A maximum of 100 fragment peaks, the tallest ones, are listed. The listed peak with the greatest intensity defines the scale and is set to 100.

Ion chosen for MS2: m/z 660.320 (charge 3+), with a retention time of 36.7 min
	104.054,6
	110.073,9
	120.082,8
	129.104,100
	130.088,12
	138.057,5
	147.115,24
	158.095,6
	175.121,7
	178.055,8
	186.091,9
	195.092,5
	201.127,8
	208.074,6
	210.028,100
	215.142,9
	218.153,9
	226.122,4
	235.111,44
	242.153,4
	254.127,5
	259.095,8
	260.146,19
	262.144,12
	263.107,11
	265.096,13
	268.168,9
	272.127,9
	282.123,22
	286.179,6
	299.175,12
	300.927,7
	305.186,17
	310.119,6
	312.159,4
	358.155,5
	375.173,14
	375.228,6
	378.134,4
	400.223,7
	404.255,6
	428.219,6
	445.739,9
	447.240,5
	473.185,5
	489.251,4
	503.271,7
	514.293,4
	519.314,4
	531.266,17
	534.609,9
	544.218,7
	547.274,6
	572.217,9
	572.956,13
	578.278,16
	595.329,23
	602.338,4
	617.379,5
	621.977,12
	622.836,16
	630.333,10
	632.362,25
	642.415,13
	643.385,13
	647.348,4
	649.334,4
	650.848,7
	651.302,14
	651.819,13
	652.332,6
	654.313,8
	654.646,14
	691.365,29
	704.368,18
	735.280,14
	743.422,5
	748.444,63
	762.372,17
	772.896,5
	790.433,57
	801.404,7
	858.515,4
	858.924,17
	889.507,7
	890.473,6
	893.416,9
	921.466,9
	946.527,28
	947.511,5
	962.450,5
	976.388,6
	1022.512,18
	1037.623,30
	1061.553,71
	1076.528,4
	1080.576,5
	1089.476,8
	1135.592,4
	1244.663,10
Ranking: {"DFDGHYPSGLKDNEVSAK": "99%"}
Monoisotopic mass: 1977.9068 Da
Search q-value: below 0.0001
From protein: HAD-IC family P-type ATPase (KII88_06165, A0AB35FZG1)
Position in protein: 30-47
Organism: Leuconostoc gelidum
Order not shown by the fragments: P7-G9, N13-E14
Fragment matches: 129.104 = y(1)-H2O+ | 235.111 = a(2)+ | 147.115 = y(1)+ | 704.368 = y(13)++ | 762.372 = y(7)+ | 858.924 = y(16)++ | 305.186 = y(3)+ | 622.836 = y(12)++ | 735.280 = b(6)+ | 654.646 = p-NH3+++ | 621.977 = y(17)+++ | 130.088 = y(1)-NH3+ | 263.107 = b(2)+ | 1244.663 = y(12)+ | 445.739 = y(8)++ | 110.073 = imm. H | 572.217 = b(5)+ | 534.609 = y(15)+++ | 218.153 = y(2)+ | 1089.476 = b(10)+ | 201.127 = y(2)-NH3+ | 654.313 = p-H2O+++ | 120.082 = imm. F | 801.404 = y(15)++ | 544.218 = a(5)+ | 890.473 = y(8)+ | 976.388 = b(9)+ | 310.119 = int. DGH | 404.255 = y(4)+ | 473.185 = int. DGHY | 772.896 = y(14)++ | 358.155 = int. GHY | 378.134 = b(3)+ | 647.348 = y(6)+
Apparently also in the isolation window: MKDGVVIMNASR, charge 2, m/z 660.85; its peaks: 175.121 = y(1)+ | 260.146 = b(2)+ | 375.173 = b(3)+ | 531.266 = b(5)+ | 578.278 = y(5)+ | 630.333 = b(6)+ | 691.365 = y(6)+ | 743.422 = b(7)+ | 790.433 = y(7)+ | 889.507 = y(8)+ | 946.527 = y(9)+ | 1061.553 = y(10)+

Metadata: Experimental condition: material: bacterial cells; medium: meat simulation medium; time: exponential growth phase. For digestion, trypsin was used. How were the spectra acquired? On Q Exactive HF-X, using HCD.